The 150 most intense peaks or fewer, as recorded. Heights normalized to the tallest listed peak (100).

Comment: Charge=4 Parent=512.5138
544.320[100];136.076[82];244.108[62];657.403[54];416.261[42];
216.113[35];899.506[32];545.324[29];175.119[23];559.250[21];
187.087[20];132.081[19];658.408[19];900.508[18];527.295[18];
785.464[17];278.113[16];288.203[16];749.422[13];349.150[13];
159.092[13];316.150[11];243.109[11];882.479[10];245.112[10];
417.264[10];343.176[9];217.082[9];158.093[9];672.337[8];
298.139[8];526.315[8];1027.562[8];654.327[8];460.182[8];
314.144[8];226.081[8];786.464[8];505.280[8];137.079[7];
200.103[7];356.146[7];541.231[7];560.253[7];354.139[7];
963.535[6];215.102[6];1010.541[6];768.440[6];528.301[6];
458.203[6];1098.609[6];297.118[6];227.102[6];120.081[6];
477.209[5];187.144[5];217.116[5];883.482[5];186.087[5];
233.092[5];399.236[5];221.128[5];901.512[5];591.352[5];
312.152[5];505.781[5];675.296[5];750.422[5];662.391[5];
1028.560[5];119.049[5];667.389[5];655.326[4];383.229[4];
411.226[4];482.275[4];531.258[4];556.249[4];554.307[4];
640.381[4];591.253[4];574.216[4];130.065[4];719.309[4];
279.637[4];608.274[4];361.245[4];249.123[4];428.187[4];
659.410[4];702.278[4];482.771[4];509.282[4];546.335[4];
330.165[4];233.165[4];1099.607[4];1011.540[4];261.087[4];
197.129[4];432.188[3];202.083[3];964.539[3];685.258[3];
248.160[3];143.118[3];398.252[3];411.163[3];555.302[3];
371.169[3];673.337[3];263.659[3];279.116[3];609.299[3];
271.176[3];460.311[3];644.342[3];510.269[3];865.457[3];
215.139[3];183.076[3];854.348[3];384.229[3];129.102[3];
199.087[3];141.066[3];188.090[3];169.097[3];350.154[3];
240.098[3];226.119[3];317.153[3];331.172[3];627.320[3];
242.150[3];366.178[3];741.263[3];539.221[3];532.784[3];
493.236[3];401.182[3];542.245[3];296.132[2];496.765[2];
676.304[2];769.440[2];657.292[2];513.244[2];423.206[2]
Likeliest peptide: GWVDTIYNAQNQLQQLR
How sure: almost certain, 99%
Elemental formula: C90H139N27O28
Error: -1.1 ppm
Share of listed intensity explained: 72%
Cleavages seen: 14 of 16
Protein: Pleckstrin homology domain-containing family G member 5 (PLEKHG5, O94827)
Position in protein: 674-690
Taxon: Homo sapiens
Peak identities: y1 (175.119) | y2 (288.203) | y3 (416.261) | y4 (544.320) | y5 (657.403) | y6 (785.464) | y7 (899.506) | y8 (1027.562) | y9 (1098.609) | b2 (244.108) | b3 (343.176) | b4 (458.203) | b5 (559.250) | b6 (672.337) | y1-NH3 (158.093) | y2-NH3 (271.176) | y3-H2O (398.252) | y3-NH3 (399.236) | y4-NH3 (527.295) | y5-NH3 (640.381) | y6-NH3 (768.440) | y7-NH3 (882.479) | y8-NH3 (1010.541) | b6-H2O (654.327) | a2 (216.113) | a5 (531.258) | a6 (644.342) | internal-NA (186.087) | internal-TI-CO (187.144) | internal-TI-H2O (197.129) | internal-AQ (200.103) | internal-VD (215.102) | internal-TI (215.139) | internal-DT (217.082) | internal-QL (242.150) | internal-QN (243.109) | internal-YN (278.113) | internal-VDT-H2O (298.139) | internal-NAQ (314.144) | internal-VDT (316.150) | internal-DTI (330.165) | internal-YNA (349.150) | internal-QNQ (371.169) | internal-WVD (401.182) | internal-NAQN (428.187) | internal-YNAQ (477.209) | imm Y (136.076) | imm W (159.092) | imm Y 13C (137.079) | a2 13C (217.116) | b2 13C (245.112) | internal-YN 13C (279.116) | internal-VDT 13C (317.153) | internal-YNA 13C (350.154) | y3 13C (417.264) | y4-NH3 13C (528.301) | y4 13C (545.324) | b5 13C (560.253) | b6-H2O 13C (655.326) | y5 13C (658.408) | y5 13C2 (659.410) | b6 13C (673.337) | y6-NH3 13C (769.440) | y6 13C (786.464) | y7-NH3 13C (883.482) | y7 13C (900.508) | y7 13C2 (901.512) | y8-NH3 13C (1011.540) | y8 13C (1028.560) | y9 13C (1099.607)

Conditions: The sample originates from Homo sapiens. The digest was prepared with trypsin. Fragmented by HCD.